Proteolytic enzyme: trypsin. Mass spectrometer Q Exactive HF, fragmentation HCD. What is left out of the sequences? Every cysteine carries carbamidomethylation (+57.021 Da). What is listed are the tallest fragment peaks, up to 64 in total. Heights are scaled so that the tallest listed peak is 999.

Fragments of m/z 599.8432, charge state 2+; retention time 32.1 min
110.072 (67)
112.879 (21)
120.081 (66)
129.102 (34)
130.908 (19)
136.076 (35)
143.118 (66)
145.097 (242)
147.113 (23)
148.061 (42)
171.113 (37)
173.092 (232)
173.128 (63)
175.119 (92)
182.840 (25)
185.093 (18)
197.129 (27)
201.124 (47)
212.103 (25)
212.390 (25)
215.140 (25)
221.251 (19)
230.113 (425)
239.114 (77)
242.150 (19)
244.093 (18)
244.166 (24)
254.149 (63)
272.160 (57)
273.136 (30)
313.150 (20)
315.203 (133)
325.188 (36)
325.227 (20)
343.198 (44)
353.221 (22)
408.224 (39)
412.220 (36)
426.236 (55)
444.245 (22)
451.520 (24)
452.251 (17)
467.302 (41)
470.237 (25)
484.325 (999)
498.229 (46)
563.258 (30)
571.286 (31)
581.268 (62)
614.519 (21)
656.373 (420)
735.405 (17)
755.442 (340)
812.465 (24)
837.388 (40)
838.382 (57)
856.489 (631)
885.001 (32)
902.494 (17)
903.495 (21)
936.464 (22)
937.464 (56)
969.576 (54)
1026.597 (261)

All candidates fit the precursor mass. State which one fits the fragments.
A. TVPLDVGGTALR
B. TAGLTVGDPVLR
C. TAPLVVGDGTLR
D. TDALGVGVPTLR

Option B. Matched b and y ion counts: 2 for A, 11 for B, 3 for C and 1 for D.

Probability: 0.99
Marked peaks: y1 = 175.119 | y4 = 484.325 | y6 = 656.373 | y7 = 755.442 | y8 = 856.489 | y9 = 969.576 | y10 = 1026.597 | b2 = 173.092 | b3 = 230.113 | b4 = 343.198 | b5 = 444.245 | y4-17 = 467.302 | b3-18 = 212.103 | b4-18 = 325.188 | b5-18 = 426.236 | a2 = 145.097 | a4 = 315.203 | int GL-28 = 143.118 | int GL = 171.113 | int TV-28 = 173.128 | int PV = 197.129 | int TV = 201.124 | int LT = 215.140 | int AGL = 242.150 | int GLT-18 = 254.149 | int GLT = 272.160